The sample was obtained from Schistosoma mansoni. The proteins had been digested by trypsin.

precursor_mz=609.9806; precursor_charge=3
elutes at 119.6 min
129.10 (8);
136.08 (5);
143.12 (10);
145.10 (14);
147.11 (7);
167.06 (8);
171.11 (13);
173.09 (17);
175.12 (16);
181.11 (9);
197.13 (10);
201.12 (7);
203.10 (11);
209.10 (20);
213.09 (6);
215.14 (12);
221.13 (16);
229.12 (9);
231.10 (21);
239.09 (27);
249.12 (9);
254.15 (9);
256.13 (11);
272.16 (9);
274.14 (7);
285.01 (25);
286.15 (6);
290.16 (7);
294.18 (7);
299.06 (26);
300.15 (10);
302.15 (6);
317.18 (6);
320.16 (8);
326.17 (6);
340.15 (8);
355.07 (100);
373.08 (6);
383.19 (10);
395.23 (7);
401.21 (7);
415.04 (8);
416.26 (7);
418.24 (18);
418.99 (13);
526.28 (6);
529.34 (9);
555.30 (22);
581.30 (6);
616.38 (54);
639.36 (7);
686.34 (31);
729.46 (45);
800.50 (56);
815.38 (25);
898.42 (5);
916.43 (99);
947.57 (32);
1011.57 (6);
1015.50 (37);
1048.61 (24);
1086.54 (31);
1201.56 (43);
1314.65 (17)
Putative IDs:
1. LGLTELDAVTEMHSGVR | 98%
Molecular formula: C77H130N22O27S
Mass error: +0.2 ppm
Bond coverage: 11 of 16
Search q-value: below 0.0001
Precursor neutral mass: 1826.920 Da
Fragment matches: y1 175.12; y4 418.24; y5 555.30; y6 686.34; y7 815.38; y8 916.43; y9 1015.50; y10 1086.54; y11 1201.56; y12 1314.65; b2 171.11; y4-NH3 401.21; y8-H2O 898.42; a2 143.12; internal GLT-H2O 254.15; internal GLT 272.16; internal LDA 300.15